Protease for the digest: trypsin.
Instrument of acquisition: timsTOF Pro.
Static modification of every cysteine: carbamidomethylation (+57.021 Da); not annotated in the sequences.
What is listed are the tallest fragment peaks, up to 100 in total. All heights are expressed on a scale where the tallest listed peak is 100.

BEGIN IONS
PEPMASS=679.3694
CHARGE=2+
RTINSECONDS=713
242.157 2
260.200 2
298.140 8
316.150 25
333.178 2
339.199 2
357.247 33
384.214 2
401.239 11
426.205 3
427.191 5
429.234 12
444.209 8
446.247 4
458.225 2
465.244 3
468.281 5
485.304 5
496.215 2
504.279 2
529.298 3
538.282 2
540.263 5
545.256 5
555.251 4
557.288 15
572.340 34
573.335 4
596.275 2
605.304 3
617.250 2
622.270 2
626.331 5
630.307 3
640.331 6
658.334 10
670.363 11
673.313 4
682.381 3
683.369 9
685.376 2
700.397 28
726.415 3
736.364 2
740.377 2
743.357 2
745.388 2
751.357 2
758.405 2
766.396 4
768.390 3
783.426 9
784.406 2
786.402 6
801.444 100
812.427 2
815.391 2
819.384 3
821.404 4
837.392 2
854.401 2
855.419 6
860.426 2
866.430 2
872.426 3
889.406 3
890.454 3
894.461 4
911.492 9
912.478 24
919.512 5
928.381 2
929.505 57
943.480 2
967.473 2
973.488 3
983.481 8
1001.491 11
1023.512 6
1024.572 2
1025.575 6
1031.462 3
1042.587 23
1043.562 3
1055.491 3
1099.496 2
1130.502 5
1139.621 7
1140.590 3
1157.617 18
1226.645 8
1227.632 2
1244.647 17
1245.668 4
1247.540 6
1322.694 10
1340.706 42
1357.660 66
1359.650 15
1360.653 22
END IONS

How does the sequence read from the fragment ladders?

The precursor ion (m/z 679.3694, charge 2+) has a neutral mass of 1356.724 Da.

Beginning at water plus a proton (19.018), read the y ions from the C-terminus:
y2 260.200: +241.182 = a gap (could be K + L/I, in either order)
y3 357.247: +97.047 = P
y4 485.304: +128.057 = Q
y5 572.340: +87.036 = S
y6 700.397: +128.057 = Q
y7 801.444: +101.047 = T
y8 929.505: +128.061 = Q
y9 1042.587: +113.082 = L/I
y10 1157.617: +115.030 = D
y11 1244.647: +87.030 = S
From the end of the y ladder to the whole peptide (MH+): 113.08 = L/I

The b-ion series, read from the N-terminus, with a start of 1.007 (one proton):
b(n) 316.150: +315.143 = an unresolved gap
b(n) 429.234: +113.084 = L/I
b(n) 557.288: +128.054 = Q
b(n) 658.334: +101.046 = T
b(n) 786.402: +128.068 = Q
b(n) 1001.491: +215.089 = a gap (could be N + T, or Q + S, in either order)
From: last b ion; to: whole peptide (MH+ - H2O); difference: 338.23 = an unresolved gap

That gives LSDLQTQSQP<gap 241.182>; these steps do not settle the rest. L = Leu or Ile.

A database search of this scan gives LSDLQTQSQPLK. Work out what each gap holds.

241.182: LK, 241.179 by calculation
Peptide mass: 1356.725 Da (calculated).

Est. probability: 0.99
Fragment matches:
260.200 → y2
298.140 → b3-H2O
316.150 → b3
357.247 → y3
401.239 → a4
429.234 → b4
444.209 → SDLQ internal
458.225 → DLQT internal
468.281 → y4-NH3
485.304 → y4
529.298 → a5
540.263 → b5-NH3
557.288 → b5
572.340 → y5
640.331 → b6-H2O
658.334 → b6
670.363 → p-H2O 2+
682.381 → y6-H2O
683.369 → y6-NH3
700.397 → y6
758.405 → a7
768.390 → b7-H2O
783.426 → y7-H2O
786.402 → b7
801.444 → y7
855.419 → b8-H2O
911.492 → y8-H2O
912.478 → y8-NH3
929.505 → y8
973.488 → a9
983.481 → b9-H2O
1001.491 → b9
1024.572 → y9-H2O
1025.575 → y9-NH3
1042.587 → y9
1140.590 → y10-NH3
1157.617 → y10
1226.645 → y11-H2O
1227.632 → y11-NH3
1244.647 → y11